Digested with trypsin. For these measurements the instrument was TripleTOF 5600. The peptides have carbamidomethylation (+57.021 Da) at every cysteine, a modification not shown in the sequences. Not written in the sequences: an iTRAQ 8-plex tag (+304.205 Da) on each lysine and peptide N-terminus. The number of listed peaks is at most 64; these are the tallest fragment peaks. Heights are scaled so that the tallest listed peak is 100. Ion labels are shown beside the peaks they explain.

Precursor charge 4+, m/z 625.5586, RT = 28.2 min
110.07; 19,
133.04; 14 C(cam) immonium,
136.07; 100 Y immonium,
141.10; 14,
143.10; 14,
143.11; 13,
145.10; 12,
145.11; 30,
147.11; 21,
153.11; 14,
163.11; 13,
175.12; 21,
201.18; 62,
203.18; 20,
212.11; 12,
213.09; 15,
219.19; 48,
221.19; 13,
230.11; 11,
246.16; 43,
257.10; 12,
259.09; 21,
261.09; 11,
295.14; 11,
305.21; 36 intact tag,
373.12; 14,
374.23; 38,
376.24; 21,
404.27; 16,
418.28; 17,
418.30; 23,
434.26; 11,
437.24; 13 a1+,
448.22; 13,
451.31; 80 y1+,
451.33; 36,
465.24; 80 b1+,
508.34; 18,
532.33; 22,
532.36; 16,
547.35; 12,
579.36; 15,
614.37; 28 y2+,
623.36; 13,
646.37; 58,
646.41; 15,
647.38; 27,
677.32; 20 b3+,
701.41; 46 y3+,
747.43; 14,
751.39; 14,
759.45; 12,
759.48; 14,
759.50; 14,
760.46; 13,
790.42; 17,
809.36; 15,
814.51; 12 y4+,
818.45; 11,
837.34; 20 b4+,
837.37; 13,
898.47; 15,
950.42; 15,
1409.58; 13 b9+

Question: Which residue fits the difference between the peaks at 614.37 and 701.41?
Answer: The match is serine (S): gap 87.04, residue mass 87.03.

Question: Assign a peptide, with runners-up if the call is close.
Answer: CPDCPNTMEIYISYK - 0.99

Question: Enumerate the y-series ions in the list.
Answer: y1, y2, y3 and y4.

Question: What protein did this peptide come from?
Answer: Protein SIEVE ELEMENT OCCLUSION B (DS421_19g660000, A0A6B9V9X0), residues 644 to 658 (other genes whose proteins hold it: 3).

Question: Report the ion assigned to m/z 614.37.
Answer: The peak at m/z 614.37 is y2+: the last 2 residues (YK), charge 1+.